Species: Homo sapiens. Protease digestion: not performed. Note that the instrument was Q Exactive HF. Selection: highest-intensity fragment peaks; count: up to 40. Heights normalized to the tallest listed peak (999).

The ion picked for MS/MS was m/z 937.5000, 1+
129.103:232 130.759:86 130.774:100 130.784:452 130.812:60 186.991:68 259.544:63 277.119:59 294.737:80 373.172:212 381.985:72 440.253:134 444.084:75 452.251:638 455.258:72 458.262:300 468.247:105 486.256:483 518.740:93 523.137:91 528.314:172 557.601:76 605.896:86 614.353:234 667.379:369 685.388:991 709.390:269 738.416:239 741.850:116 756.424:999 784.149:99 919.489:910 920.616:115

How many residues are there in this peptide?
Peptide length = 9 residues.

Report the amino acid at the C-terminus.
Residue: tyrosine (Y).

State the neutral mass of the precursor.
In daltons, 936.493, from (m/z − 1.00728) × 1.

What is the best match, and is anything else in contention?
EVSGIKAAY
How sure: 99%

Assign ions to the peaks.
452.251 = y(4) | 709.390 = y(7) | 373.172 = b(4) | 486.256 = b(5) | 614.353 = b(6) | 685.388 = b(7) | 756.424 = b(8) | 468.247 = b(5)-H2O | 667.379 = b(7)-H2O | 738.416 = b(8)-H2O | 458.262 = a(5) | 919.489 = p-H2O

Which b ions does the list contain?
b4, b5, b6, b7 and b8.